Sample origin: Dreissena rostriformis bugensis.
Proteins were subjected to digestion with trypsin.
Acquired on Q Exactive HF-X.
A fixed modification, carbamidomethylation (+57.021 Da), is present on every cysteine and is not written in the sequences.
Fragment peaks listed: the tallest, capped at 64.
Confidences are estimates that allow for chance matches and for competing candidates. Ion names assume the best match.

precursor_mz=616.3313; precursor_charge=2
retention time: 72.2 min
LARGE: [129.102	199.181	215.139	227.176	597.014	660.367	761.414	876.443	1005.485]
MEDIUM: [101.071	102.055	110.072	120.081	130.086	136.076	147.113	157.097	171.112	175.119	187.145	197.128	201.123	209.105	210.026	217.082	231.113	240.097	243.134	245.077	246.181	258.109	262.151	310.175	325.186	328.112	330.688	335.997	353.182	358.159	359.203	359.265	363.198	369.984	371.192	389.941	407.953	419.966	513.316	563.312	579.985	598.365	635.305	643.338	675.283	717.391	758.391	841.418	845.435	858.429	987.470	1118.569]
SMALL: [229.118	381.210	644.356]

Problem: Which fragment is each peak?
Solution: 175.12: y1, 187.15: int. IT-CO, 197.13: int. IT-H2O, 199.18: a2, 201.12: int. SI, 215.14: int. IT, 217.08: int. DT, 227.18: b2, 243.13: int. LQ[+0.9840], 245.08: int. Q[+0.9840]D, 262.15: y2, 330.69: y6²⁺, 358.16: int. LQ[+0.9840]D, 363.20: y3, 381.21: y7²⁺, 563.31: y5, 643.34: y6-NH3, 660.37: y6, 761.41: y7, 858.43: y8-H2O, 876.44: y8, 987.47: y9-H2O, 1005.49: y9, 1118.57: y10

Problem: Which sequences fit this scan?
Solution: LLQ[+0.9840]DTPSITSR (confidence 99%)

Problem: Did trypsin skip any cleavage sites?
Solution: There are none.

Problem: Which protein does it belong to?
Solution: FERM domain-containing protein (DPMN_091496, A0A9D4R008, Dreissena polymorpha), residues 328 to 338; number of other genes with the same peptide: 1.

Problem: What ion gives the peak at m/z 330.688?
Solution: It is y6²⁺ at m/z 330.688: the last 6 residues (PSITSR), charge 2+.